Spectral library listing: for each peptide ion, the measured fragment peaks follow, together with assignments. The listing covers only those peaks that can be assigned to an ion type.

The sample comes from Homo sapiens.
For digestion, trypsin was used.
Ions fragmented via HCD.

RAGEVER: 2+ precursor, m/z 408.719
<pre>
112.087; 20.8 (imm. R-NH3)
158.092; 18.1 (y1-NH3)
175.119; 100.0 (y1)
304.161; 18.0 (y2)
397.185; 5.7 (b4-NH3)
400.207; 66.5 (p-NH3²⁺)
403.231; 26.3 (y3)
414.210; 14.7 (b4)
485.281; 6.5 (a5)
513.278; 6.5 (b5)
614.326; 28.2 (a6)
625.291; 6.3 (b6-NH3)
642.322; 20.2 (b6)
660.335; 17.9 (y6)
</pre>
How sure: 85%
Next best: RAGELDR, probability 10%